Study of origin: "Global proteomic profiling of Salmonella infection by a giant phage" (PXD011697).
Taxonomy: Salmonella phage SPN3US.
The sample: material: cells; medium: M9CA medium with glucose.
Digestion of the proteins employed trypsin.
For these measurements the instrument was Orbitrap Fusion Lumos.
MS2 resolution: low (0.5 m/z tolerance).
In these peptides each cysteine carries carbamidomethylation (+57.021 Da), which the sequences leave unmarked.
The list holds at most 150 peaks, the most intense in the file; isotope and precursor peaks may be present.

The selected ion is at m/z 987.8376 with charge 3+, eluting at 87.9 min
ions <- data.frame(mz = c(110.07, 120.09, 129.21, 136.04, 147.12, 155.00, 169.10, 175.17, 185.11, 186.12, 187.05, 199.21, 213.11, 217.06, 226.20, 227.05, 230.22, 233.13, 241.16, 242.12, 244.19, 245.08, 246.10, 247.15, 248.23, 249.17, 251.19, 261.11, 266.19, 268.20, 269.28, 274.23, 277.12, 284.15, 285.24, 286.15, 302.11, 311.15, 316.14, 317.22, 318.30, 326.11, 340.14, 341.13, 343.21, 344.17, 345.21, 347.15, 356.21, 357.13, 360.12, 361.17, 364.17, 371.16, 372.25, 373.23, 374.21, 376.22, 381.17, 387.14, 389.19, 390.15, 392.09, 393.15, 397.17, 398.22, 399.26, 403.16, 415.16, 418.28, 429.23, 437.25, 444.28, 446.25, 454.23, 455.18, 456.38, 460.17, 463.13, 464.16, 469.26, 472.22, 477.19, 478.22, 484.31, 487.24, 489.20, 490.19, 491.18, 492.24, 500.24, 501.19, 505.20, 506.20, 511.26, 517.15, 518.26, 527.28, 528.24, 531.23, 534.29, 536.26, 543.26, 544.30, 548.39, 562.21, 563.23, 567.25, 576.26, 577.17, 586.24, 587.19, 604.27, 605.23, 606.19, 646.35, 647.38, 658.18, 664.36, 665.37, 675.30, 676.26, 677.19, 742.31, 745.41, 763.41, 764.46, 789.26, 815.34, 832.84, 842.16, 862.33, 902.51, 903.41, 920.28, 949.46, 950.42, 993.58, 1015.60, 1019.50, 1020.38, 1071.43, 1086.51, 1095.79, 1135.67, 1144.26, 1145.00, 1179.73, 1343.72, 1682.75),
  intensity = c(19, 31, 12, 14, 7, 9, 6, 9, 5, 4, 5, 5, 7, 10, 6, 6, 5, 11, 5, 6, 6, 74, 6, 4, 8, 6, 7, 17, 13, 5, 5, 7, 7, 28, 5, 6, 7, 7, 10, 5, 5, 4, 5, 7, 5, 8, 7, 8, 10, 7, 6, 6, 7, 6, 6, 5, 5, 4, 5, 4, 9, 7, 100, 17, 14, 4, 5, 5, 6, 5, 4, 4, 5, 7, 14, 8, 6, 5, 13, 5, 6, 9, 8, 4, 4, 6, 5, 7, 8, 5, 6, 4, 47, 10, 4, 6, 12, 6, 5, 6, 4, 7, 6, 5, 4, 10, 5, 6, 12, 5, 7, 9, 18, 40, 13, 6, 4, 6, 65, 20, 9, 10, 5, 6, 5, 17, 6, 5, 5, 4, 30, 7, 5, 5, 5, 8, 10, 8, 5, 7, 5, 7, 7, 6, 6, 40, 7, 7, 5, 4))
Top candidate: DEFIVAPGFSTDPLEEQHSVVPGLLHK (almost certain)
Calculated mass: 2960.4920 Da
Explained intensity: 46%
Bonds covered: 16 of 26
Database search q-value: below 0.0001
Peaks accounted for: 110.07 -> imm(H), 120.09 -> imm(F), 147.12 -> y1+, 217.06 -> a2+, 245.08 -> b2+, 266.19 -> y2-H2O+, 284.15 -> y2+, 364.17 -> a3+, 392.09 -> b3+, 393.15 -> b3+ iso1, 397.17 -> y3+, 398.22 -> y3+ iso1, 505.20 -> b4+, 506.20 -> b4+ iso1, 567.25 -> y5+, 576.26 -> a5+, 586.24 -> b5-H2O+, 587.19 -> b5-NH3+, 604.27 -> b5+, 646.35 -> y6-H2O+, 664.36 -> y6+, 665.37 -> y6+ iso1, 675.30 -> b6+, 763.41 -> y7+, 764.46 -> y7+ iso1, 842.16 -> y15++, 949.46 -> y9+, 950.42 -> y17++, 993.58 -> y18++, 1144.26 -> y21++, 1179.73 -> y22++, 1343.72 -> y12+